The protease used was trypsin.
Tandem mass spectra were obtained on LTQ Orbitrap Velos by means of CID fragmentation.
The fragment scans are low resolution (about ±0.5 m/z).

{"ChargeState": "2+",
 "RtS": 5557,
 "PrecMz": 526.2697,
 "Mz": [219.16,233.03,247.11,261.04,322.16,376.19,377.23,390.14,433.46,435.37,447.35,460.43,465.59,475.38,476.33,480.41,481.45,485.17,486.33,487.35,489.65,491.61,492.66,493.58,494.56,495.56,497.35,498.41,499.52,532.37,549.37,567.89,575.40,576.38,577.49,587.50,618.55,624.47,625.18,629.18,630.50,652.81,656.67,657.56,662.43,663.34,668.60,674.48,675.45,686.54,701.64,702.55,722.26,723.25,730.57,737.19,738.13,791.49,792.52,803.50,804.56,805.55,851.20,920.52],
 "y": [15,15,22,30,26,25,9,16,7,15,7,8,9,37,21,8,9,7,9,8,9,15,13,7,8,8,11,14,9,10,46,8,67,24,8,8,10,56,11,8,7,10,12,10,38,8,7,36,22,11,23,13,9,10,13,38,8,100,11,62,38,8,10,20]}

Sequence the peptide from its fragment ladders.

A precursor at m/z 526.2697 with charge 2+ means a neutral mass of 1050.525 Da.

Start at 19.018 (water plus a proton) and follow the y series from the C-terminus:
y2 322.16: +303.14 = a gap (could be F + R, or M(+15.99) + R, in either order)
y3 435.37: +113.21 = L/I
y4 549.37: +114.00 = N
y5 662.43: +113.06 = L/I
y6 791.49: +129.06 = E
y7 920.52: +129.03 = E
Delta mass, final y ion to intact peptide (MH+): 131.01 = M

Take a proton (1.007) as the start and read the b series from the N-terminus:
b2 261.04: +260.03 = a gap (could be E + M, or F + L/I, or L/I + M(+15.99), or P + Y, in either order)
b3 390.14: +129.10 = E

From these steps alone: MEELNL<303.14>. Leu and Ile weigh the same, so both are written L.

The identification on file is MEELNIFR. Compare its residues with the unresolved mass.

303.14: FR, 303.170 by calculation
Total: 1050.517 Da calculated, 1050.525 Da from the precursor.

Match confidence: 0.99
Assignments: {"y6": 791.49, "y4": 549.37, "y5": 662.43, "b2": 261.04, "y2": 322.16, "y7": 920.52, "b3": 390.14, "y3": 435.37, "a2": 233.03, "y6 M+1": 792.52, "y5 M+1": 663.34, "b4-18": 485.17}